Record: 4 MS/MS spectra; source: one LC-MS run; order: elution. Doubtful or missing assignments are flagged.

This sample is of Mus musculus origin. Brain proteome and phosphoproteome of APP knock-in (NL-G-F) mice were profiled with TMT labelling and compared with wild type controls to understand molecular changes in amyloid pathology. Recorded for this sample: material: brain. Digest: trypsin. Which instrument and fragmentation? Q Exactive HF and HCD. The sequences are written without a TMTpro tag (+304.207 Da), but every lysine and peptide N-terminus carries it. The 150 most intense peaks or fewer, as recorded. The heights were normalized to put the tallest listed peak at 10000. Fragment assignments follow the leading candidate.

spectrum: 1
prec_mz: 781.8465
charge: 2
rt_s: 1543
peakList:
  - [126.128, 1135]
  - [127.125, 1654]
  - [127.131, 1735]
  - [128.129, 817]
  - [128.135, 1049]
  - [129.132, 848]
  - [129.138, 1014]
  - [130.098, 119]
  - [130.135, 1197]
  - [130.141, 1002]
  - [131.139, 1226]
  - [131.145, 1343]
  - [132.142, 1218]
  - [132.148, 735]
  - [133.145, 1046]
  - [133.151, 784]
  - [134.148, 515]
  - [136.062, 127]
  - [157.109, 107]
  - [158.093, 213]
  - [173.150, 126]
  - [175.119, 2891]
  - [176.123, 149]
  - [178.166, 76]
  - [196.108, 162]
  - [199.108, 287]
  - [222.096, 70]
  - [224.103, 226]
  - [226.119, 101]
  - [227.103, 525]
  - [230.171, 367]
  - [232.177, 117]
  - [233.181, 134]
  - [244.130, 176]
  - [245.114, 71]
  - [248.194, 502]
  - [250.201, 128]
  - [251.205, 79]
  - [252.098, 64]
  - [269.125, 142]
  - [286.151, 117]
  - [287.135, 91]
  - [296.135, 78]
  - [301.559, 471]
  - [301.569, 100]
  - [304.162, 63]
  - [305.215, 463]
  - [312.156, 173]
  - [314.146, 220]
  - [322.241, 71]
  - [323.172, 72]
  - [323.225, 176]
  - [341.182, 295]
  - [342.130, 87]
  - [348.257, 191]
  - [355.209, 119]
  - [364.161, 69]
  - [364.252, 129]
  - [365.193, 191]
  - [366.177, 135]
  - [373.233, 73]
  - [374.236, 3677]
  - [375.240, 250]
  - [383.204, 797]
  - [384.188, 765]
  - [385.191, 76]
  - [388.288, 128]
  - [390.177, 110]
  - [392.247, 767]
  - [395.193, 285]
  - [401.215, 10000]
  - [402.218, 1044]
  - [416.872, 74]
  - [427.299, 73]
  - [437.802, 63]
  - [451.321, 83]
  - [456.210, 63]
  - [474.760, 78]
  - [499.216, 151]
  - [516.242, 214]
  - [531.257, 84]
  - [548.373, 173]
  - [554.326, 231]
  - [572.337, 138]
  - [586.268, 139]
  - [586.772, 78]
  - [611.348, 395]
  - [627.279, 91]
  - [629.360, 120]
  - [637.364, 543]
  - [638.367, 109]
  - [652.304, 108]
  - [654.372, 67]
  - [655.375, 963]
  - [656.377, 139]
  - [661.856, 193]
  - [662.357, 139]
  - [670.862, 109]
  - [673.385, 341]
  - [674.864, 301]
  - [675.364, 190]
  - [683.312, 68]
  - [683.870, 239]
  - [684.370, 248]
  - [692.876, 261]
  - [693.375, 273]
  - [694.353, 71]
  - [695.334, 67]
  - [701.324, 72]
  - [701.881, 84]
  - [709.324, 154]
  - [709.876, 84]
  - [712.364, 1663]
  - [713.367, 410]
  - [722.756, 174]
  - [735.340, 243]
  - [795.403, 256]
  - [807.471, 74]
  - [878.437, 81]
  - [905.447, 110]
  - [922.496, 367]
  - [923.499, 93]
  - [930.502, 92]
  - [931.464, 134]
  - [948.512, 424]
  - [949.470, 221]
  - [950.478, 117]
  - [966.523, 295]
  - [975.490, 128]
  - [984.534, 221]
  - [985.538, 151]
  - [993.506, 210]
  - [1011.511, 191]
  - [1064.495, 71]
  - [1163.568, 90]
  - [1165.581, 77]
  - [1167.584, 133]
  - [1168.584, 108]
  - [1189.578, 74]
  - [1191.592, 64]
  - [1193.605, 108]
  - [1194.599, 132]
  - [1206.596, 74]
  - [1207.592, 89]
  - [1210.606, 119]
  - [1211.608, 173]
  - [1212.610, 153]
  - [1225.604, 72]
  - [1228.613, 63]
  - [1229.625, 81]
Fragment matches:
* 175.12 = y1
* 304.16 = y2
* 401.22 = y3
* 516.24 = y4
* 712.36 = y6
* 157.11 = y1-18
* 158.09 = y1-17
* 286.15 = y2-18
* 287.14 = y2-17
* 383.20 = y3-18
* 384.19 = y3-17
* 499.22 = y4-17
* 694.35 = y6-18
* 695.33 = y6-17
* 795.40 = y7-98
* 993.51 = y9-98
* 572.34 = b3-98
* 652.30 = b3-18
* 949.47 = b6-98
* 1064.50 = b7-98
* 199.11 = int(PT)
* 227.10 = int(PE)
* 312.16 = int(PVD)
* 342.13 = int(DPE)
* 305.22 = tag ion
* 126.13 = reporter ion
* 127.13 = reporter ion
* 127.13 = reporter ion
* 128.13 = reporter ion
* 128.14 = reporter ion
* 129.13 = reporter ion
* 129.14 = reporter ion
* 130.14 = reporter ion
* 130.14 = reporter ion
* 131.14 = reporter ion
* 131.15 = reporter ion
* 132.14 = reporter ion
* 132.15 = reporter ion
* 133.15 = reporter ion
* 133.15 = reporter ion
* 134.15 = reporter ion
* 176.12 = y1 iso1
* 385.19 = y3-17 iso1
* 402.22 = y3 iso1
* 713.37 = y6 iso1
* 950.48 = b6-98 iso1
Plausible peptides:
1. S[+79.9663]PTT[+79.9663]PVDPER [fairly high]

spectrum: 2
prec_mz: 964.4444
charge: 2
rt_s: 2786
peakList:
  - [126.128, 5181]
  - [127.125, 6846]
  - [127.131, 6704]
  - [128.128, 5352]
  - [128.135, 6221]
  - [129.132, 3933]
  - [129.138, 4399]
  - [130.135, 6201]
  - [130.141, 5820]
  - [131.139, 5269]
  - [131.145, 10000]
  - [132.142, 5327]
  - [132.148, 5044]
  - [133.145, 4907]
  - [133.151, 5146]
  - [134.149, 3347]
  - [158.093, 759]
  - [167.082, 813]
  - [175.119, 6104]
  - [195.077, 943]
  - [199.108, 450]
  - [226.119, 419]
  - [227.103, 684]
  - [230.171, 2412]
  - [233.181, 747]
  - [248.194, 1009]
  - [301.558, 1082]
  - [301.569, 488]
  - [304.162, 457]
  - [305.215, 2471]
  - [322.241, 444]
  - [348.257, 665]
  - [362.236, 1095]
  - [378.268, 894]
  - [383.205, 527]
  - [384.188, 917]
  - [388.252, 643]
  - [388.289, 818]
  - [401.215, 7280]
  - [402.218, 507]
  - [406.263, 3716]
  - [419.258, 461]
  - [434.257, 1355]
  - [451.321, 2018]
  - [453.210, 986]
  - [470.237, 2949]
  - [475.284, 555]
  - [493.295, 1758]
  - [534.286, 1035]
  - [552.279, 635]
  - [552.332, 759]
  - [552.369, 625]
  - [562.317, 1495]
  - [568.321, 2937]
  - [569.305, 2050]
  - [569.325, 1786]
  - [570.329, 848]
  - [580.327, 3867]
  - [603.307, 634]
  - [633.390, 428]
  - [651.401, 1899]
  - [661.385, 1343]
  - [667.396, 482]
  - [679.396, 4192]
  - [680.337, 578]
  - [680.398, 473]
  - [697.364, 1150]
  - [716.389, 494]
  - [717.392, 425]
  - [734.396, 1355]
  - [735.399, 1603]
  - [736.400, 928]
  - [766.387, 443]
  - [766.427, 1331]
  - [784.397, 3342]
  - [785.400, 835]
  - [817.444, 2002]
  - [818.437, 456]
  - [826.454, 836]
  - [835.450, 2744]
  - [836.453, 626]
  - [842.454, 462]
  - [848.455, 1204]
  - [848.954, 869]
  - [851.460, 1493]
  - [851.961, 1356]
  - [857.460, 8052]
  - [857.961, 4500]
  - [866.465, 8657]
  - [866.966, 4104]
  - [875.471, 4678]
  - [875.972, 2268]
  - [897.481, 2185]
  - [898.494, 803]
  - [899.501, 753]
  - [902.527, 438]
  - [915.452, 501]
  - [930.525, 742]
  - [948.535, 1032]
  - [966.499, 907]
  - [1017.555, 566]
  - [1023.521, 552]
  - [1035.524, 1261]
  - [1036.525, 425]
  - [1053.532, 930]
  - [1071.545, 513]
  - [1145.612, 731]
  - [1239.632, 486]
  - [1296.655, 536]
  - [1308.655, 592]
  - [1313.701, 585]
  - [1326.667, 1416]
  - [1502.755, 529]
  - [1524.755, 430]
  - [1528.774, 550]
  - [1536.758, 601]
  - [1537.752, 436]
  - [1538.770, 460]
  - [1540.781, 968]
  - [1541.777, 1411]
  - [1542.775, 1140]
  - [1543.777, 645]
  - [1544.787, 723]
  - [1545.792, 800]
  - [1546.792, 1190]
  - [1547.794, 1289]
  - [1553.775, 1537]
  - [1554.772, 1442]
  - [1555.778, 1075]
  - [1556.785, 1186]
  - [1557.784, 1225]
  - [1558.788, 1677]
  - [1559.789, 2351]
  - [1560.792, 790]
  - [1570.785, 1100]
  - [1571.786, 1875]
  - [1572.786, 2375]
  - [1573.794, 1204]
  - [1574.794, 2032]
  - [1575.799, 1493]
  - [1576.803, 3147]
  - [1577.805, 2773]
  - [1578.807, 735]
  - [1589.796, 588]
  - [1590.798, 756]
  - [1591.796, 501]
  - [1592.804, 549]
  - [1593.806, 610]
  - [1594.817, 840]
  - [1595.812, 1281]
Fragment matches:
* 175.12 = y1
* 304.16 = y2
* 401.22 = y3
* 406.26 = b1
* 493.30 = b2
* 580.33 = b3
* 679.40 = b4
* 766.43 = b5
* 158.09 = y1-17
* 383.21 = y3-18
* 384.19 = y3-17
* 470.24 = y4-98
* 569.31 = y5-98
* 697.36 = y6-98
* 784.40 = y7-98
* 897.48 = y8-98
* 475.28 = b2-18
* 562.32 = b3-18
* 661.39 = b4-18
* 835.45 = b6-98
* 948.54 = b7-98
* 378.27 = a1
* 552.33 = a3
* 651.40 = a4
* 915.45 = p-98^2+
* 305.22 = tag ion
* 126.13 = reporter ion
* 127.13 = reporter ion
* 127.13 = reporter ion
* 128.13 = reporter ion
* 128.14 = reporter ion
* 129.13 = reporter ion
* 129.14 = reporter ion
* 130.14 = reporter ion
* 130.14 = reporter ion
* 131.14 = reporter ion
* 131.15 = reporter ion
* 132.14 = reporter ion
* 132.15 = reporter ion
* 133.15 = reporter ion
* 133.15 = reporter ion
* 134.15 = reporter ion
* 402.22 = y3 iso1
* 680.40 = b4 iso1
* 785.40 = y7-98 iso1
* 836.45 = b6-98 iso1
Plausible peptides:
1. TSSVSS[+79.9663]ISQVS[+79.9663]PER [high]

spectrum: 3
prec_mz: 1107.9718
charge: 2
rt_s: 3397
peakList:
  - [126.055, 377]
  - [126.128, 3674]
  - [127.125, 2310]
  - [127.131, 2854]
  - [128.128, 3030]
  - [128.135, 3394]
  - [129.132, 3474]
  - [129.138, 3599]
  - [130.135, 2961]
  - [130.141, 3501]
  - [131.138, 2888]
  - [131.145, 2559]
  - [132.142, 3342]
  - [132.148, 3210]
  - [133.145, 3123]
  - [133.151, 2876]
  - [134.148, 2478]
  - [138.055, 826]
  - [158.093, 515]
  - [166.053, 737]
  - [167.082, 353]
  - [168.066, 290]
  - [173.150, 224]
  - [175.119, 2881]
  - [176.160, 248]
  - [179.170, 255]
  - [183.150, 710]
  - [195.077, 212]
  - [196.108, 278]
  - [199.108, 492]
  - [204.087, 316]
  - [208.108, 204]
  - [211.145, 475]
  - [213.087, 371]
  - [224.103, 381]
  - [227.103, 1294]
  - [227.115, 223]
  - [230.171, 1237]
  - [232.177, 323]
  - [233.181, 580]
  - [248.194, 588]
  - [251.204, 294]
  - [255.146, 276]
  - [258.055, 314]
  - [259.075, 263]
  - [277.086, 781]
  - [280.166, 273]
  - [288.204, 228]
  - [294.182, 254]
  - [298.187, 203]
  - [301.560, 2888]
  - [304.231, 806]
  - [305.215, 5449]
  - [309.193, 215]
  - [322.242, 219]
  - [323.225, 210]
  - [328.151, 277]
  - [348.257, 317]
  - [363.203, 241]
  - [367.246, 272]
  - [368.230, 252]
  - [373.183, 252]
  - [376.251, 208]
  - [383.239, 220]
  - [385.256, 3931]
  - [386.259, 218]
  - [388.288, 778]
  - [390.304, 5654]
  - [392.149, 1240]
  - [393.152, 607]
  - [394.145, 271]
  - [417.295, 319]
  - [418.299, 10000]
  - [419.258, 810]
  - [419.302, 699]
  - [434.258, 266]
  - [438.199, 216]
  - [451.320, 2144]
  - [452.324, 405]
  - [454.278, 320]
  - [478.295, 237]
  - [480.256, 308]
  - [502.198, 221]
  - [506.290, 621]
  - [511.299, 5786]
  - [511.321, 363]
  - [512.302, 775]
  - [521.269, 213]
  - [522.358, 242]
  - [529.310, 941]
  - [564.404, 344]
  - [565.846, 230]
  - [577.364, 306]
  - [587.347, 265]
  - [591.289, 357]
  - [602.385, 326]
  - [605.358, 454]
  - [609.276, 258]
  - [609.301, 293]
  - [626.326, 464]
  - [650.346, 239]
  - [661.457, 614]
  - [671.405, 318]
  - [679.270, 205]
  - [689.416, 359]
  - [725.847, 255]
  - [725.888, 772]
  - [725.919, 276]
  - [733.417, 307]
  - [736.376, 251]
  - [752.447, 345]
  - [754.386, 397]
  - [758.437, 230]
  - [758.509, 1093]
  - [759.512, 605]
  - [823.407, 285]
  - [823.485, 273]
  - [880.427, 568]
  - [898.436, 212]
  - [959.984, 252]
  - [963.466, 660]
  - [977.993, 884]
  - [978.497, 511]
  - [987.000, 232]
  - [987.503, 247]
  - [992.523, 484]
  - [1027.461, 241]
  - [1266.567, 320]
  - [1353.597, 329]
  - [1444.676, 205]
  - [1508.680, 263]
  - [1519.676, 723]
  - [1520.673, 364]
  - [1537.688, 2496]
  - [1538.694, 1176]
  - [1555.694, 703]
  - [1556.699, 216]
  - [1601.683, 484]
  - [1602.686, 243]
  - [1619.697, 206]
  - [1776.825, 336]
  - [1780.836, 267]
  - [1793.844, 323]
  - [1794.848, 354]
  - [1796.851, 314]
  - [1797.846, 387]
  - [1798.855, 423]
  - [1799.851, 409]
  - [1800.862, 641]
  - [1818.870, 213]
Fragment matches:
* 175.12 = y1
* 288.20 = y2
* 385.26 = y3
* 609.28 = y5
* 418.30 = b1
* 602.39 = b3
* 689.42 = b4
* 992.52 = b7
* 158.09 = y1-17
* 367.25 = y3-18
* 368.23 = y3-17
* 454.28 = y4-98
* 511.30 = y5-98
* 626.33 = y6-98
* 754.39 = y7-98
* 671.41 = b4-18
* 758.44 = b5-18
* 1508.68 = b12-98
* 390.30 = a1
* 183.15 = int(PL-28)
* 211.15 = int(PL)
* 259.08 = int(EM[+15.9949]-18)
* 277.09 = int(EM[+15.9949])
* 305.22 = tag ion
* 126.13 = reporter ion
* 127.13 = reporter ion
* 127.13 = reporter ion
* 128.13 = reporter ion
* 128.14 = reporter ion
* 129.13 = reporter ion
* 129.14 = reporter ion
* 130.14 = reporter ion
* 130.14 = reporter ion
* 131.14 = reporter ion
* 131.15 = reporter ion
* 132.14 = reporter ion
* 132.15 = reporter ion
* 133.15 = reporter ion
* 133.15 = reporter ion
* 134.15 = reporter ion
* 386.26 = y3 iso1
* 419.30 = b1 iso1
* 512.30 = y5-98 iso1
Plausible peptides:
1. LPSSSSEM[+15.9949]GS[+79.9663]QDGS[+79.9663]PLR [medium]
2. LPSSS[+79.9663]SEM[+15.9949]GSQDGS[+79.9663]PLR [very low]
3. LPSSSS[+79.9663]EM[+15.9949]GSQDGS[+79.9663]PLR [very low]
The doubt is over which residue is modified.

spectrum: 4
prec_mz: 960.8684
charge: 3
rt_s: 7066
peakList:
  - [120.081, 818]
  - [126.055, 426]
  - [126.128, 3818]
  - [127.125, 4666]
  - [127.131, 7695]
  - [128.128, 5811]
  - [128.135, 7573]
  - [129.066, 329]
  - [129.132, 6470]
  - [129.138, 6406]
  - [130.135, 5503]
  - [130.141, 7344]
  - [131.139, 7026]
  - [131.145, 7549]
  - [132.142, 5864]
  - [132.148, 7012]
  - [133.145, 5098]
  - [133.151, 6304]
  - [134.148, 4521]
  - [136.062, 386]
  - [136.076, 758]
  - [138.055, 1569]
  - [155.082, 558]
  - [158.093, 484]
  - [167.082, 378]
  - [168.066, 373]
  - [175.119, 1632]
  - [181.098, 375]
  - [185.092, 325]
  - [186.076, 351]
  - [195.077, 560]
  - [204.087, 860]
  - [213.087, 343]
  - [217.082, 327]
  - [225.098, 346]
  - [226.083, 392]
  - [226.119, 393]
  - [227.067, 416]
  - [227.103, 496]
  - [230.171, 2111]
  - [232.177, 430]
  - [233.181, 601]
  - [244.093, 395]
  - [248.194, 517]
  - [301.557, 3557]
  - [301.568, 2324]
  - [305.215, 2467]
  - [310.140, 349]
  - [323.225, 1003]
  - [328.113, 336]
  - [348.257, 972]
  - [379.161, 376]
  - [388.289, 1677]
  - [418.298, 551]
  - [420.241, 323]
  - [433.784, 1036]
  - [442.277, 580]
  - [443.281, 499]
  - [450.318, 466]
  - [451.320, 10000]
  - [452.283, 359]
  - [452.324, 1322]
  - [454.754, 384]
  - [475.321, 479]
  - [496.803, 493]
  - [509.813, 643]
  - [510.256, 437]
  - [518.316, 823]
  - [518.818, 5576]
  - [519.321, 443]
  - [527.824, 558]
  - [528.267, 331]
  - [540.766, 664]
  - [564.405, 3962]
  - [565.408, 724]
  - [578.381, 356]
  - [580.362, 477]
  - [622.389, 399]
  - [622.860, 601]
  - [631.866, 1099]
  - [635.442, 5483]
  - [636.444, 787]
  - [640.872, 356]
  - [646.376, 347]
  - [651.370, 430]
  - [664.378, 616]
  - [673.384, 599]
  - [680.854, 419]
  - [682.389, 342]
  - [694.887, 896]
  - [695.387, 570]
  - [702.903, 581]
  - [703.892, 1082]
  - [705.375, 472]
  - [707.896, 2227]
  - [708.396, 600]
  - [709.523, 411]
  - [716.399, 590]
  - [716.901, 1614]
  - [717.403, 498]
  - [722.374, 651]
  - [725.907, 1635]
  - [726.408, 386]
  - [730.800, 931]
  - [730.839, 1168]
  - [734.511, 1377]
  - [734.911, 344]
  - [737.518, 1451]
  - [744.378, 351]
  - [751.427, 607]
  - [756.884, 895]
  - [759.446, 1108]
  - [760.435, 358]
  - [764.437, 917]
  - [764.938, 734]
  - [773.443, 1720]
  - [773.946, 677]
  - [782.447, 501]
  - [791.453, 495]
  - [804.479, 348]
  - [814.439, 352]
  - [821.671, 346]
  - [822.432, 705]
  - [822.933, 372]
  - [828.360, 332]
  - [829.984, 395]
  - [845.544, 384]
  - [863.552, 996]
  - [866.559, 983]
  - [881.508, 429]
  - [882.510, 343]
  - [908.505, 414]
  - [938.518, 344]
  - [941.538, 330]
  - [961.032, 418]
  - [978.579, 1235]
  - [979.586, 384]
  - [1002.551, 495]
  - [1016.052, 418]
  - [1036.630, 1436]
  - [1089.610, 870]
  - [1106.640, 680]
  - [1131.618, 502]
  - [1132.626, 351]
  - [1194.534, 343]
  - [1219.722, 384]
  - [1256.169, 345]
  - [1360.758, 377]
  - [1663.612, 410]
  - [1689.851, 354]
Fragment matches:
* 451.32 = y1
* 564.41 = y2
* 635.44 = y3
* 734.51 = y4
* 863.55 = y5
* 978.58 = y6
* 1106.64 = y7
* 1219.72 = y8
* 737.52 = b1
* 866.56 = b2
* 433.78 = b2^2+
* 680.85 = b6^2+
* 845.54 = y5-18
* 1089.61 = y7-17
* 908.51 = y14-98^2+
* 1036.63 = b4-98
* 518.82 = b4-98^2+
* 631.87 = b6-98^2+
* 682.39 = b7-98^2+
* 722.37 = b7-18^2+
* 725.91 = b8-98^2+
* 782.45 = b9-98^2+
* 822.43 = b9-18^2+
* 709.52 = a1
* 227.10 = int(PE)
* 244.09 = int(QD)
* 528.27 = int(PETSL)
* 305.22 = tag ion
* 126.13 = reporter ion
* 127.13 = reporter ion
* 127.13 = reporter ion
* 128.13 = reporter ion
* 128.14 = reporter ion
* 129.13 = reporter ion
* 129.14 = reporter ion
* 130.14 = reporter ion
* 130.14 = reporter ion
* 131.14 = reporter ion
* 131.15 = reporter ion
* 132.14 = reporter ion
* 132.15 = reporter ion
* 133.15 = reporter ion
* 133.15 = reporter ion
* 134.15 = reporter ion
* 452.32 = y1 iso1
* 519.32 = b4-98^2+ iso1
* 565.41 = y2 iso1
* 636.44 = y3 iso1
* 726.41 = b8-98^2+ iso1
* 822.93 = b9-18^2+ iso1
* 979.59 = y6 iso1
Plausible peptides:
1. KETS[+79.9663]PETSLIQDEVALK [fairly high]